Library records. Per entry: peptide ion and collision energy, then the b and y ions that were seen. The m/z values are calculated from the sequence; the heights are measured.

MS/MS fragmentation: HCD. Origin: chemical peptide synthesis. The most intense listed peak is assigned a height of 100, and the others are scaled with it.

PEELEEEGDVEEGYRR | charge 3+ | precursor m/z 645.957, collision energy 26
175.119: 1 y1, 227.103: 26 b2, 276.156: 4 y4++, 340.677: 1 y5++, 356.145: 18 b3, 454.733: 16 y7++, 469.229: 9 b4, 540.757: 9 y9++, 598.272: 5 b5, 605.278: 11 y10++
669.800: 23 y11++, 727.314: 1 b6, 734.321: 35 y12++, 790.863: 36 y13++, 855.384: 100 y14++, 919.906: 55 y15++, 1028.406: 4 b9

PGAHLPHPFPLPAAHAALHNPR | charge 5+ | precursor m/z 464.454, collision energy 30
155.081: 8 b2, 175.119: 12 y1, 226.119: 4 b3, 262.140: 6 y4++, 272.172: 20 y2, 305.835: 8 y8+++, 318.682: 2 y5++, 318.836: 7 b9+++, 329.514: 3 y9+++, 351.187: 4 b10+++
355.690: 21 b7++, 363.178: 6 b4, 385.544: 29 y11+++, 386.215: 26 y3, 389.720: 8 y7++, 404.217: 9 b8++, 421.233: 2 b12+++, 423.239: 1 y12+++, 455.590: 9 y13+++, 458.249: 30 y8++
476.262: 15 b5, 477.751: 91 b9++, 493.768: 16 y9++, 504.613: 2 y14+++, 514.277: 4 b15+++, 523.274: 13 y4, 526.277: 11 b10++, 529.286: 18 y10++, 536.963: 3 y15+++, 537.956: 6 b16+++
561.635: 14 b17+++, 573.314: 2 b6, 577.812: 100 y11++, 582.819: 32 b11++, 599.330: 4 b18+++, 634.355: 5 y12++, 636.358: 7 y5, 666.864: 7 b13++, 682.881: 19 y13++, 702.383: 5 b14++
707.395: 13 y6, 710.373: 19 b7, 756.415: 3 y14++, 778.432: 13 y7, 915.491: 2 y8, 954.494: 2 b9, 1164.631: 2 b11

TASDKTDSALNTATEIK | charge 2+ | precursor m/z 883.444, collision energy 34
147.113: 65 y1, 173.092: 90 b2, 260.197: 74 y2, 375.151: 42 b4, 389.239: 23 y3, 490.287: 58 y4, 503.246: 25 b5, 561.324: 32 y5, 603.286: 41 b12++, 604.294: 34 b6
662.372: 43 y6, 719.321: 40 b7, 753.886: 17 y14++, 776.415: 61 y7, 797.402: 31 y15++, 877.390: 37 b9, 889.499: 39 y8, 960.536: 34 y9, 990.474: 26 b10, 1047.568: 61 y10
1104.517: 33 b11, 1162.595: 85 y11, 1263.643: 100 y12, 1506.692: 31 b15